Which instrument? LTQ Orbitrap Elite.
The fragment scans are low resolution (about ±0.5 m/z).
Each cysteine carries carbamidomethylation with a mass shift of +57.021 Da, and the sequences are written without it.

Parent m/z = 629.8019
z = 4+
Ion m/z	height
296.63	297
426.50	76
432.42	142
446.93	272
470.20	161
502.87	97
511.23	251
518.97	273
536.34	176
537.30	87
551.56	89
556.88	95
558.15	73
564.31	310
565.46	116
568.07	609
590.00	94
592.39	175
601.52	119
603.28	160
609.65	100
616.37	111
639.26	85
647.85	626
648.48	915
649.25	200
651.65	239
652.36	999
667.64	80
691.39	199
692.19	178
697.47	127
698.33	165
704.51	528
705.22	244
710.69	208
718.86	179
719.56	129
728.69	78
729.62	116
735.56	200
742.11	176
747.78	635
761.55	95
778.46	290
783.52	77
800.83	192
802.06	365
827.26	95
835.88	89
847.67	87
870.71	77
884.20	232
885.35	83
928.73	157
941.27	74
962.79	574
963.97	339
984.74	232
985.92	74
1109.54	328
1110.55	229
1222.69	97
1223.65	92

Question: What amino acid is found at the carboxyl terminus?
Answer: Arginine (R)

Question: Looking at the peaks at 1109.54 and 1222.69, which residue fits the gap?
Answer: Here the gap is 113.15, a match for leucine or isoleucine (L/I) with its residue mass of 113.08.

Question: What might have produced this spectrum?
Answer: (-nh3)-CGILHPGEDFLCLEGKDFNRR
Est. probability: 0.99
Alternatives: none

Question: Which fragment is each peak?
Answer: [(592.39, "y_4"), (446.93, "y_7^2"), (568.07, "y_9^2"), (647.85, "y_10^2"), (432.42, "y_10^3"), (704.51, "y_11^2"), (470.20, "y_11^3"), (928.73, "y_15^2"), (564.31, "b_5"), (1109.54, "b_10"), (1222.69, "b_11"), (962.79, "b_17^2"), (536.34, "a_5"), (565.46, "b_5 isotope"), (1110.55, "b_10 isotope"), (1223.65, "b_11 isotope")]